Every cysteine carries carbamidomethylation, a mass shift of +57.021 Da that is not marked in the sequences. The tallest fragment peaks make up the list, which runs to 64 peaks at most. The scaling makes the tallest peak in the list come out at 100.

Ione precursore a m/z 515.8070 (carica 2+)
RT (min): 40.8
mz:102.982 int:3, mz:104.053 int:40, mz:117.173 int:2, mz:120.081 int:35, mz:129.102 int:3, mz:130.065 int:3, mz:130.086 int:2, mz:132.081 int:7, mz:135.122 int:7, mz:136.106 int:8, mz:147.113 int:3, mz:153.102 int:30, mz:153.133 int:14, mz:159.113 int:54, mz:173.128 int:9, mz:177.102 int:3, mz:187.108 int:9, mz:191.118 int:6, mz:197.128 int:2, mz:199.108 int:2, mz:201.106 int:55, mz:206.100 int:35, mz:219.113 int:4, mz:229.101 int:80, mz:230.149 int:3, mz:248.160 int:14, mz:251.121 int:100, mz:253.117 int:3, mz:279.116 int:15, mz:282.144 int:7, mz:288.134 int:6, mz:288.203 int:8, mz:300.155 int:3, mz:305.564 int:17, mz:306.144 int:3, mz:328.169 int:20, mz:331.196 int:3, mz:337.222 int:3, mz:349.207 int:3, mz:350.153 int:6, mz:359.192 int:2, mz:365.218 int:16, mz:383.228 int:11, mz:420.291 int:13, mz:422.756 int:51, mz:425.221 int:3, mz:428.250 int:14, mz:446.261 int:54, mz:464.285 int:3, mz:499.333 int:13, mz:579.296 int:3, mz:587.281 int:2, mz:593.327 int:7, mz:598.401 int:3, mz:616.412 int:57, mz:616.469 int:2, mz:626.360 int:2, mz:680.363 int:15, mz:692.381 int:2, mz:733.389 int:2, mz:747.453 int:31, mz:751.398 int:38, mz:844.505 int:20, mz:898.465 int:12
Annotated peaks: y1 = 153.133 | y4 = 420.291 | y6 = 616.412 | y7 = 747.453 | y8 = 844.505 | y8++ = 422.756 | b2 = 187.108 | y1-H2O = 135.122 | y1-NH3 = 136.106 | a2 = 159.113 | internal VPM = 328.169 | internal PPGI = 365.218 | internal PMVP = 425.221 | internal PMVPPG = 579.296 | imm(M) = 104.053
Plausible peptides:
1. SVPMVPPGIK[Label:13C(6)]: high, 99%
Modified residues: a heavy SILAC label on K10
Calculated mass: 1029.5988 Da
Intensity explained: 34%
Bond coverage: 5 of 9
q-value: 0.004
Protein: Lumican (Lum, P51885)
Protein's organism: Mus musculus
Observed mass: 1029.599 Da
Residues whose order the peaks leave open: S1-V2, V5-P6, P7-I9

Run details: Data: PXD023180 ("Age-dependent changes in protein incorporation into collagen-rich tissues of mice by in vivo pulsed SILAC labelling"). This sample is of Mus musculus origin. Sample details: treatment: pulsed SILAC heavy lysine diet. Protease: trypsin. Method used for fragmentation: HCD.